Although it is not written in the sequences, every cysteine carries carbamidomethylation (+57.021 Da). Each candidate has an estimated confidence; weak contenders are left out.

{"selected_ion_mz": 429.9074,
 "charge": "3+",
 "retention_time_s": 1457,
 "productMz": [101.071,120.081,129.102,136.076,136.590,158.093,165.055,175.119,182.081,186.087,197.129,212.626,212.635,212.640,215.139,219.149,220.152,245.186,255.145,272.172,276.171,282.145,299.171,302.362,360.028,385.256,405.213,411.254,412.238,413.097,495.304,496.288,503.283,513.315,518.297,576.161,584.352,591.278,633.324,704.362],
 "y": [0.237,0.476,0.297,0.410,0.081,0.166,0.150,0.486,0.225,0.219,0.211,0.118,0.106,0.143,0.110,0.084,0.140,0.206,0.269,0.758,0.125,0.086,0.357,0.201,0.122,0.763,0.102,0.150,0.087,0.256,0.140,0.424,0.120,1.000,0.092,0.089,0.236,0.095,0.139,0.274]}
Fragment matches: 175.119: y1 +R, 272.172: y2 +P, 136.590: y2++, 385.256: y3 +L, 513.315: y4 +Q, 584.352: y5 +A, 276.171: b2 +FK, 405.213: b3 +E, 518.297: b4 +I, 633.324: b5 +D, 704.362: b6 +A, 158.093: y1-NH3, 255.145: y2-NH3, 495.304: y4-H2O, 496.288: y4-NH3, 101.071: imm(Q), 120.081: imm(F)
Sequence: FKEIDAAQLPR
Confidence in the match: 99%
Modifications: none | Chemical formula: C58H94N16O17 | Calculated mass: 1286.6983 Da | Precursor error: +1.6 ppm | Explained intensity: 59% | Precursor neutral mass: 1286.700 Da

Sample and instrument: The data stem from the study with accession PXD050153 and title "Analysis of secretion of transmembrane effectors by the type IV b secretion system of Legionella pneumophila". The sample was sourced from Legionella pneumophila. Digestion was done with trypsin. Instrument = Q Exactive; fragmentation = HCD.